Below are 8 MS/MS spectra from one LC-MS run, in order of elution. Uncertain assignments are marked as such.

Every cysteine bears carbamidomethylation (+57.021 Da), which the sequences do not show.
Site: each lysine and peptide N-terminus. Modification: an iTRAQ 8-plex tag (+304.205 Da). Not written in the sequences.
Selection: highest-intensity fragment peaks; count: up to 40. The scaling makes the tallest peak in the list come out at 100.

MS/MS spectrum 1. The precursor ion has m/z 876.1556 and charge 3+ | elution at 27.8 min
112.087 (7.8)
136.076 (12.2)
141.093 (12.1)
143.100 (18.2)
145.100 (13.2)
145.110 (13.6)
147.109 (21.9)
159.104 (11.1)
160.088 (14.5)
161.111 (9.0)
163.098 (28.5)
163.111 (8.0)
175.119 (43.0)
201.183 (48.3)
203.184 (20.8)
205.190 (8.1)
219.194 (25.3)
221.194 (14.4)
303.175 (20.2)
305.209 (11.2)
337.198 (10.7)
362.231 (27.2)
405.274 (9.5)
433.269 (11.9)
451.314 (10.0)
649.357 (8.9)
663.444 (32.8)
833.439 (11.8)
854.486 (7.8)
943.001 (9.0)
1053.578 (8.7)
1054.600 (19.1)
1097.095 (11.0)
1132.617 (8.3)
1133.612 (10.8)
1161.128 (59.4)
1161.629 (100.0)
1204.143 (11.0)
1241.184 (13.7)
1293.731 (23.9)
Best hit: GASGGAQVIMRPAAPGTGVIAGGAVR isolated at M+1 - 90%
Explained intensity: 25%; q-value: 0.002
Peak identities: imm R-NH3 at 112.087; y1 at 175.119; whole tag at 305.209; b1 at 362.231; a2 at 405.274; b2 at 433.269; b7 at 833.439; y23++ at 1053.578; y12 at 1054.600; y24++ at 1097.095; y25++ at 1132.617; y15 at 1293.731

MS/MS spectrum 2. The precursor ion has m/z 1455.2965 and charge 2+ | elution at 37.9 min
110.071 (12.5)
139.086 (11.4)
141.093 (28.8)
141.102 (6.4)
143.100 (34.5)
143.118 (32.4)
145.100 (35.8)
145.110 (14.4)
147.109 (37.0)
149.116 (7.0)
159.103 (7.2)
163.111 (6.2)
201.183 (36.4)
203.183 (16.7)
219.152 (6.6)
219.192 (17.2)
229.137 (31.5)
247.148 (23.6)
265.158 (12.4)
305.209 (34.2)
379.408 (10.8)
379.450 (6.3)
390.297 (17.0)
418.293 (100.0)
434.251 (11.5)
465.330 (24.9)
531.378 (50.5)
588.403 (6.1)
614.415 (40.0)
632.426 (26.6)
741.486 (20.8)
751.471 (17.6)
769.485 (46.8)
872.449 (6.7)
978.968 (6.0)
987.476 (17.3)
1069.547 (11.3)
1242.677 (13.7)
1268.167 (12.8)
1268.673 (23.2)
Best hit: IITHPNFN(deam)GNTLDNDIM(ox)LIK isolated at M+1 - 40%; alternatively IITHPNFNGNTLDNDIM(ox)LIK isolated at M+2 - 10%; alternatively other - 50%
Deamidation and a 13C precursor both add about 1 Da.
Peak identities (top candidate): imm H at 110.071; whole tag at 305.209; a1 at 390.297; b1 at 418.293; b2 at 531.378; b3-H2O at 614.415; b3 at 632.426; a4 at 741.486; b4-H2O at 751.471; b4 at 769.485; b8 at 1242.677

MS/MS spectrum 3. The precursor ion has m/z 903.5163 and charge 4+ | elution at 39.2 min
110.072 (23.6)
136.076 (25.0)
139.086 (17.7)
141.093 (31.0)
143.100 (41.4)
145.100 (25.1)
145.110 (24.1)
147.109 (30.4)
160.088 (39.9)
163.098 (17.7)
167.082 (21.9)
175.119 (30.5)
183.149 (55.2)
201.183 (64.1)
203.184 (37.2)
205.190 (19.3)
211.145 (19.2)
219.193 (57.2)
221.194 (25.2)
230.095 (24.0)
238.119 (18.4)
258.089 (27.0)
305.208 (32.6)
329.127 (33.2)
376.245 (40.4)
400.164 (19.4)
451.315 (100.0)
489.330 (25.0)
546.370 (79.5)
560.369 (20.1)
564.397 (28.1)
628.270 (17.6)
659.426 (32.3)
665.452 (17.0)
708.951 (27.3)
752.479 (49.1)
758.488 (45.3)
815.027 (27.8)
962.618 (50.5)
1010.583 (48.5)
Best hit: AIAVKPEVVLM(ox)DEPCAALDPISTLK isolated at M+2 - 99%
Explained intensity: 57%; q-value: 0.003
Peak identities: PI-CO internal at 183.149; PI internal at 211.145; PC-CO internal at 230.095; PC internal at 258.089; PCA internal at 329.127; b1 at 376.245; PCAA internal at 400.164; y1 at 451.315; b2 at 489.330; b5++ at 546.370; b3 at 560.369; y2 at 564.397; PCAALD internal at 628.270; b7++ at 659.426; y3 at 665.452; b8++ at 708.951; y4 at 752.479; b9++ at 758.488; b10++ at 815.027; y6 at 962.618; b13++ at 1010.583

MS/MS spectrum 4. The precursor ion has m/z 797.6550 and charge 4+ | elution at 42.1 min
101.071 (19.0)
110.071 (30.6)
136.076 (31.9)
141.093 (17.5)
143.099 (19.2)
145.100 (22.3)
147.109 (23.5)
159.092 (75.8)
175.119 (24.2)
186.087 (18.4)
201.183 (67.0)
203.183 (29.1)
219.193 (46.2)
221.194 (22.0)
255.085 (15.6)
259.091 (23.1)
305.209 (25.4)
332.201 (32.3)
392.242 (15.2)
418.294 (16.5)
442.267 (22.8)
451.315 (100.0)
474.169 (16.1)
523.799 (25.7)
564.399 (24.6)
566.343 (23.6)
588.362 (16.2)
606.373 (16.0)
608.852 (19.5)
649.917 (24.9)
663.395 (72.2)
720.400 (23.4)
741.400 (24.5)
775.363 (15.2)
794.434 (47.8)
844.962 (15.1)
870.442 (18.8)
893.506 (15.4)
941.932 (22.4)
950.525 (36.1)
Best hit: SLTMGVGFFQWDEDHLQEVPDK isolated at M+1 - 85%; alternatively other - 15%
Explained intensity: 46%; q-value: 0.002
Peak identities: imm Q at 101.071; imm H at 110.071; imm W at 159.092; whole tag at 305.209; y3++ at 332.201; b1 at 392.242; y1 at 451.315; y2 at 566.343; b3-H2O at 588.362; b3 at 606.373; y3 at 663.395; b5 at 794.434; b6 at 893.506; b7 at 950.525

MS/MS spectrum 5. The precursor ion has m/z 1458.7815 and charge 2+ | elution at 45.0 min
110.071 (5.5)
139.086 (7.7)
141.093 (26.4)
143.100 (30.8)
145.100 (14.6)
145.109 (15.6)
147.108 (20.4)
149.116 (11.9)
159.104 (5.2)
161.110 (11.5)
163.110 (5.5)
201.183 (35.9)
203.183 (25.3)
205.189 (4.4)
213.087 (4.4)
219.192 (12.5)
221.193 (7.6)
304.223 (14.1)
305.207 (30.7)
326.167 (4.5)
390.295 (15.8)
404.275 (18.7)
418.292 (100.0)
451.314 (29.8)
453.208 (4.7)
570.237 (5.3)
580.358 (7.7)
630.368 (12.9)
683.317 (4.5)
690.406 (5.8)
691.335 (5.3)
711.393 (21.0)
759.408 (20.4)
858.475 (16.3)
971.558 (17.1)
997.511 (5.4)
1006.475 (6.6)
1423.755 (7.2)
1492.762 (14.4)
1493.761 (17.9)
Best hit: LPDEVLHSIDPLDEDLVMEK isolated at M+1 - 90%
Explained intensity: 53%; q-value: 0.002
Peak identities: imm H at 110.071; whole tag at 305.207; IDP internal at 326.167; a1 at 390.295; b1 at 418.292; y1 at 451.314; PLDED internal at 570.237; y2 at 580.358; b3 at 630.368; PLDEDL internal at 683.317; PDEVLH internal at 691.335; y3 at 711.393; b4 at 759.408; b5 at 858.475; b6 at 971.558; b10 at 1423.755; y10 at 1492.762; y10 isotope at 1493.761

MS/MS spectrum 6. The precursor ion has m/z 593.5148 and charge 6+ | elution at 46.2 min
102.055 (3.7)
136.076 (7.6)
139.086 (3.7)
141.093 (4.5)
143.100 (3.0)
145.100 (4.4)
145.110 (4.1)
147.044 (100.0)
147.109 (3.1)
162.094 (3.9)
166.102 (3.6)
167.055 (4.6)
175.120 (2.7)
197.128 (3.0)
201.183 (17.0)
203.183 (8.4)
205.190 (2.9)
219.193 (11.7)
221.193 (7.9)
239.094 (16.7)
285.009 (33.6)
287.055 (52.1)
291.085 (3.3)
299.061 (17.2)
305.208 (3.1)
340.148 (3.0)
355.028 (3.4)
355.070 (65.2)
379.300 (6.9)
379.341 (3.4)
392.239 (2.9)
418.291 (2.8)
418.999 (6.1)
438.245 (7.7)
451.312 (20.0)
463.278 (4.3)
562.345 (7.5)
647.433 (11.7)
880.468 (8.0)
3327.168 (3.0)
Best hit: SAVQNAASIAGM(ox)VLTTEALVVEKPVK isolated at M+1 - 60%; alternatively other - 40%
Peak identities: imm E at 102.055; whole tag at 305.208; b1 at 392.239; y1 at 451.312; b2 at 463.278; b3 at 562.345; y3 at 647.433

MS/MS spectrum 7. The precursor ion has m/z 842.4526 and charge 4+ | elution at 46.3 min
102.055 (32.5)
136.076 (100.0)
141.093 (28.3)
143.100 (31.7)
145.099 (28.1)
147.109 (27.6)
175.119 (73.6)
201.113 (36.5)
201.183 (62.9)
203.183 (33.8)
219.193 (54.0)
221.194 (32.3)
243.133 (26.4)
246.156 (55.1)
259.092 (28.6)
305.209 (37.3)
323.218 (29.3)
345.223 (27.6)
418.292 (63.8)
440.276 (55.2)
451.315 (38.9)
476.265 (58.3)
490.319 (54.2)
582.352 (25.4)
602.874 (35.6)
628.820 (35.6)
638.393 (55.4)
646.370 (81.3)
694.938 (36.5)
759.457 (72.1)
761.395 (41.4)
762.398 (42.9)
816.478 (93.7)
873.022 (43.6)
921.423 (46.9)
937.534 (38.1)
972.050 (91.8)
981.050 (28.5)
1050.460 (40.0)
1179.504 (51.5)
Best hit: IEKPQAIENLESIIEECDGIMVAR isolated at M+1 - 99%
Explained intensity: 67%; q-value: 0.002
Peak identities: imm E at 102.055; y1 at 175.119; IE internal at 243.133; y2 at 246.156; EE internal at 259.092; whole tag at 305.209; y3 at 345.223; b1 at 418.292; y4 at 476.265; b3++ at 490.319; b5++ at 602.874; b6++ at 638.393; y6 at 646.370; b7++ at 694.938; b8++ at 759.457; y7 at 761.395; y7 isotope at 762.398; b9++ at 816.478; b10++ at 873.022; y8 at 921.423; b11++ at 937.534; b12-H2O++ at 972.050; b12++ at 981.050; y9 at 1050.460; y10 at 1179.504

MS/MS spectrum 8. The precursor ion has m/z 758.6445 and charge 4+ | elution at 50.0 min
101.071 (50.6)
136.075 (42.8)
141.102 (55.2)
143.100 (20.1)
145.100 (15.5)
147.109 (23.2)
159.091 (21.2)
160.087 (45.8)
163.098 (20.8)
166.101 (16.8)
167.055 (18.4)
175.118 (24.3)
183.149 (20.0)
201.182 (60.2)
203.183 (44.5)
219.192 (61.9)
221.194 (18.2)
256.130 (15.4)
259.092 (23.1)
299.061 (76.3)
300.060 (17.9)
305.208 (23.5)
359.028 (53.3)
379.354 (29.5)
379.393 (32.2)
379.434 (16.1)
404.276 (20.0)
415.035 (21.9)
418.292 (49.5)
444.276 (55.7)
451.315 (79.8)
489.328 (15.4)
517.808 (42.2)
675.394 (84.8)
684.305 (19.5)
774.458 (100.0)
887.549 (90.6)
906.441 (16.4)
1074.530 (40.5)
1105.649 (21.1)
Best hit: LAGEVIFAVTDTVGAGSPASQAAM(ox)QYR isolated at M+1 - 90%
Explained intensity: 37%; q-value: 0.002
Peak identities: imm Q at 101.071; imm Y at 136.075; y1 at 175.118; whole tag at 305.208; b1 at 418.292; b2 at 489.328; b4 at 675.394; y5 at 684.305; b5 at 774.458; b6 at 887.549; y10-CH4SO at 1074.530; b8 at 1105.649

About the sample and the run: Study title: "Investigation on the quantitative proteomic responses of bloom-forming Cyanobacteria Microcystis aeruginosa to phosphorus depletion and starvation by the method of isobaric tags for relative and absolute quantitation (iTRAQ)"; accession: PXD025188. Origin (species): Microcystis aeruginosa. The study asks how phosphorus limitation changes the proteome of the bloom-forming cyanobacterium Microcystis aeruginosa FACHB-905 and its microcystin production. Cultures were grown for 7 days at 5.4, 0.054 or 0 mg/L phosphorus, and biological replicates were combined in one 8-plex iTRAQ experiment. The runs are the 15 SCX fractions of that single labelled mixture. Recorded for this sample: strain: FACHB-905; material: cells; medium: BG-11 with varied phosphorus; time: 7 days; mixed conditions: phosphorus 5.4 mg/L (2 replicates), 0.054 mg/L (3 replicates), 0 mg/L (3 replicates); fraction: SCX fraction 9. Proteins were proteolysed with trypsin. Mass spectrometer Q Exactive HF, fragmentation HCD.